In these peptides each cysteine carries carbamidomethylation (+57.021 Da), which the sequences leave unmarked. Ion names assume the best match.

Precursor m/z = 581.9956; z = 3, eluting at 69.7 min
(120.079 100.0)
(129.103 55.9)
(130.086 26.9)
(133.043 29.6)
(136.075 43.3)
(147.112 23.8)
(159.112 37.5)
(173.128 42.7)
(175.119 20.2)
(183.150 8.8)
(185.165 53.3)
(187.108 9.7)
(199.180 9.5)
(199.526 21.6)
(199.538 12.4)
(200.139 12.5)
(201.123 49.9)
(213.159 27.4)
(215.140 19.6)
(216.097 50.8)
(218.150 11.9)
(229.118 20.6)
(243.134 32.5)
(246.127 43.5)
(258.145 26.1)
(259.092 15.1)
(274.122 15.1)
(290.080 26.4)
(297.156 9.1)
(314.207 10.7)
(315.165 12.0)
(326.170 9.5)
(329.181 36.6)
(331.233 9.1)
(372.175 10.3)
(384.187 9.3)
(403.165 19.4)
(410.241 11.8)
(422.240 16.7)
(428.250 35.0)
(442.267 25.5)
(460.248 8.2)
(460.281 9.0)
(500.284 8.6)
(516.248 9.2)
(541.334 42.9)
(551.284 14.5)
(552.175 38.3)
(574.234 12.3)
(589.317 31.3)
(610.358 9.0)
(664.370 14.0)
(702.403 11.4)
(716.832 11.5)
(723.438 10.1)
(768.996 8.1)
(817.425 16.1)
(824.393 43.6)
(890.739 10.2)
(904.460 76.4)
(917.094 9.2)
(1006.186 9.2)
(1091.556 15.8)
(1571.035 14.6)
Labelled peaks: 147.112 (y1 +K), 218.150 (y2 +A), 331.233 (y3 +I), 460.281 (y4 +E), 589.317 (y5 +E), 702.403 (y6 +I), 817.425 (y7 +D), 904.460 (y8 +S), 213.159 (b2 +LV), 314.207 (b3 +T), 428.250 (b4 +N), 541.334 (b5 +I), 129.103 (y1-H2O), 130.086 (y1-NH3), 200.139 (y2-H2O), 201.123 (y2-NH3), 442.267 (y4-H2O), 410.241 (b4-H2O), 723.438 (b7-H2O), 185.165 (a2), 297.156 (VTN-H2O internal), 315.165 (VTN internal), 329.181 (TNI internal), 372.175 (IEE internal)
Peptide matches:
#1 LVTNIISVSDIEEIAK - secure
Error: -0.9 ppm; Explained intensity: 41%; Backbone bonds with an ion: 12 of 15
Likely interfering peptide: CEFDLGSICIEFQK (3+), giving 290.080 (b2), 422.240 (y3), 551.284 (y4), 552.175 (b4), 824.393 (y6)

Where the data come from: Source species: Schistosoma mansoni. The digestion used trypsin.